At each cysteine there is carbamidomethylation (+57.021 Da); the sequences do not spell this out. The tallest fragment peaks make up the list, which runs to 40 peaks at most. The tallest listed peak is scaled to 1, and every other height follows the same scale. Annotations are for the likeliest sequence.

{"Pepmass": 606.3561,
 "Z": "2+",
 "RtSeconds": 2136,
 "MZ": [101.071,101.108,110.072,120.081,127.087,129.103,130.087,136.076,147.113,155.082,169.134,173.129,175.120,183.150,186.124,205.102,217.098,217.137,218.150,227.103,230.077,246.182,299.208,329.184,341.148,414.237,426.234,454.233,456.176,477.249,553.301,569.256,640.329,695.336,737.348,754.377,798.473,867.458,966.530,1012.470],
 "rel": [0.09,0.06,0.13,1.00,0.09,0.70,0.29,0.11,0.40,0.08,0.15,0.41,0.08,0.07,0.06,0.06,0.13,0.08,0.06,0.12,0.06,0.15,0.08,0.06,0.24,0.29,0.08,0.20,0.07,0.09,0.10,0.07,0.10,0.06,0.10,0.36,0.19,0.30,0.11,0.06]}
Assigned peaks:
a1	101.108
y1-18	129.103
y1-17	130.087
y1	147.113
b2	186.124
y2	246.182
b3	299.208
PEN internal	341.148
b4	414.237
PENI internal	454.233
DPEN internal	456.176
PENIV internal	553.301
b6	640.329
b7-17	737.348
b7	754.377
y7	798.473
b8	867.458
b9	966.530
Candidates:
1) KGIDPENIVVK (0.99)
PTMs: none
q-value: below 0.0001
Precursor neutral mass: 1210.698 Da
Stretches of unproven order: K1-G2, P5-E6

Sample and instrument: The sample: material: cell pellet. Digestion protease: trypsin. Source instrument: Q Exactive.